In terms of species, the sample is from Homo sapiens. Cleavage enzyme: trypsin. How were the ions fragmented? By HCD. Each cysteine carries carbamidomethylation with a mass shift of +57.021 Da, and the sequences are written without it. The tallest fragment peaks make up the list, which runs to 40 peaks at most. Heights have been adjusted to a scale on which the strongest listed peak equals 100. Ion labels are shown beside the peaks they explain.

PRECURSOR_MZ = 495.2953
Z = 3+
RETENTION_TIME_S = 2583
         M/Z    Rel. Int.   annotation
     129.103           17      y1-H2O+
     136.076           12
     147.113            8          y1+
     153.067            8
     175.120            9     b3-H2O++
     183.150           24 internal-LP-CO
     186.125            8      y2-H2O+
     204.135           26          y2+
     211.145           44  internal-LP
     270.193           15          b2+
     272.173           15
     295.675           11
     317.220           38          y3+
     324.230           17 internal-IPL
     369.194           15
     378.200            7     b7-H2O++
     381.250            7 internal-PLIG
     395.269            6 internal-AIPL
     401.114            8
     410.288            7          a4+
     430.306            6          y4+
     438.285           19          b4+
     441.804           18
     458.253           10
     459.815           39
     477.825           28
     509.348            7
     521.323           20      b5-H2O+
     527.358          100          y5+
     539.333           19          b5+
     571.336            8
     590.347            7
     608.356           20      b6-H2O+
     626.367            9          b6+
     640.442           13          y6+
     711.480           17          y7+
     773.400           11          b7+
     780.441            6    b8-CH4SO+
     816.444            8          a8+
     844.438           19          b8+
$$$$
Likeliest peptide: RLPATSM[+15.9949]AIPLIGK
Confidence in the match: 0.99
Modifications: oxidation on M7
Elemental formula: C66H118N18O18S
Monoisotopic mass: 1482.8592 Da
Error: +3.3 ppm
Bonds covered: 11 of 13
Protein match: Acetylcholine receptor subunit delta (CHRND, Q07001)
Position in protein: 298-311
Protein's organism: Homo sapiens
Neutral mass: 1482.864 Da
Order not shown by the fragments: R1-L2, P3-A4